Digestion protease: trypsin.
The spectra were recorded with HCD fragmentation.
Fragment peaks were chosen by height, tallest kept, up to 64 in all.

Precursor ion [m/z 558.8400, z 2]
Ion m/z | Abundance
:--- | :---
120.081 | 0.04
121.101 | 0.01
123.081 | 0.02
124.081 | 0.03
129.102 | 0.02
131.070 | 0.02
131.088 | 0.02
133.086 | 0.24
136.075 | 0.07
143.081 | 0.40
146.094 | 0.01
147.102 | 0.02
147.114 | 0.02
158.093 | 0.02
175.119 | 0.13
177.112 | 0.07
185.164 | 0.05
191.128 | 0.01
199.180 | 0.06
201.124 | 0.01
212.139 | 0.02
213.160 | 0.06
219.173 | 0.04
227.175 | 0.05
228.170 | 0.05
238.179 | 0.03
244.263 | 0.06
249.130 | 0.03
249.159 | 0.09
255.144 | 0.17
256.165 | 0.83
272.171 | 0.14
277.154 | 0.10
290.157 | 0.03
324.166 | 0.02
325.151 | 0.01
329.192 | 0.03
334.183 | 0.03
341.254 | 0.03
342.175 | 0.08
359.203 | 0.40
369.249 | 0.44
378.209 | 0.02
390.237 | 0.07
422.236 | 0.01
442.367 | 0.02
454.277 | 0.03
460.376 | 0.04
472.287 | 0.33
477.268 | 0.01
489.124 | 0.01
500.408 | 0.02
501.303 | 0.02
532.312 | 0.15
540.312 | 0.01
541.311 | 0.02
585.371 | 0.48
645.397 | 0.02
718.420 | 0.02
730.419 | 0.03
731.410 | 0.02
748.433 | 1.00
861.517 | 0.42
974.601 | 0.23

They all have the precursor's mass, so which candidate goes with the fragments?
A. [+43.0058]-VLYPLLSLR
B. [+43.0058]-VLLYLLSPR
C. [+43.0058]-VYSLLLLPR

B: [+43.0058]-VLLYLLSPR.

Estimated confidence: 0.99
Labelled peaks:
- 136.075: imm(Y)
- 143.081: b1
- 158.093: y1-NH3
- 175.119: y1
- 199.180: int LL-CO
- 201.124: int LS
- 227.175: int LL
- 228.170: a2
- 249.159: int LY-CO
- 255.144: y2-NH3
- 256.165: b2
- 272.171: y2
- 277.154: int LY
- 341.254: a3
- 342.175: y3-NH3
- 359.203: y3
- 369.249: b3
- 390.237: int LLY
- 454.277: y4-H2O
- 472.287: y4
- 477.268: int YLLS
- 532.312: b4
- 585.371: y5
- 645.397: b5
- 730.419: y6-H2O
- 731.410: y6-NH3
- 748.433: y6
- 861.517: y7
- 974.601: y8